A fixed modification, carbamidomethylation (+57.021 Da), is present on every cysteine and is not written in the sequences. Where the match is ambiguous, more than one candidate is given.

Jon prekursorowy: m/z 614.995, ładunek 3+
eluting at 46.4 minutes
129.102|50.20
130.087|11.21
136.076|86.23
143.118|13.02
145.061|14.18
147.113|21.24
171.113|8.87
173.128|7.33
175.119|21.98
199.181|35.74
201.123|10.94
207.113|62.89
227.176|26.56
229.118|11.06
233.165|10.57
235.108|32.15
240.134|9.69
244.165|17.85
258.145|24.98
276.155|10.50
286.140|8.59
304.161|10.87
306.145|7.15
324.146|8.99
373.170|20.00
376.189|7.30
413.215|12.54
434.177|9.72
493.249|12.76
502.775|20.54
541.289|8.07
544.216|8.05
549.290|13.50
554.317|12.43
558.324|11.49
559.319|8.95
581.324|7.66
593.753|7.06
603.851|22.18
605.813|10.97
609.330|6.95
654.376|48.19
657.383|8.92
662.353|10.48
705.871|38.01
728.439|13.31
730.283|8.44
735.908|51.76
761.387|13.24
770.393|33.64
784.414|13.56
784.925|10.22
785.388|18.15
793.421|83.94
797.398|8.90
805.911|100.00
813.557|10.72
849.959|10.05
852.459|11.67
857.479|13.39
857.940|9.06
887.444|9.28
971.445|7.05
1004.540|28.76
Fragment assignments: y1 +K = 147.11; y2 +E = 276.16; y3 +H = 413.22; y3^2+ = 207.11; y8 = 852.46; y10^2+ +VR = 554.32; y11^2+ +V = 603.85; y12^2+ +T = 654.38; y13^2+ +Y = 735.91; y14^2+ +D = 793.42; y15^2+ +L = 849.96; b2 +SG = 145.06; b3 +L = 258.15; b4 +D = 373.17; b15^2+ = 784.41; y1-18 = 129.10; y1-17 = 130.09; b3-18 = 240.13; internal GL-28 = 143.12; internal GL = 171.11; internal TV-28 = 173.13; internal TV = 201.12; internal LD = 229.12; internal GLD = 286.14; imm(Y) = 136.08
Plausible peptides:
1. SGLDYTVVRPGALTHEK, secure
Monoisotopic mass: 1841.9636 Da | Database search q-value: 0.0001 | Protein's organism: Ectocarpus siliculosus | Neutral mass: 1841.963 Da | Residues whose order the peaks leave open: S1-G2, V8-R9, P10-T14

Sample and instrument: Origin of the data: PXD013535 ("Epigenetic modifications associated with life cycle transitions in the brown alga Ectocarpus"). Organism: Ectocarpus siliculosus. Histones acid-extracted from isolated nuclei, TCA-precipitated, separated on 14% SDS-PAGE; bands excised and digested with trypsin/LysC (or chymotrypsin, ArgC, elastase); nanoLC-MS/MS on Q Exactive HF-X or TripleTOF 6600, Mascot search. Experimental condition: strain: Ec32; material: histones from isolated nuclei; extract: acid-extracted histones, SDS-PAGE gel band, protease digest. The peptides result from digestion with trypsin. Spectra were recorded on Q Exactive HF-X using HCD fragmentation.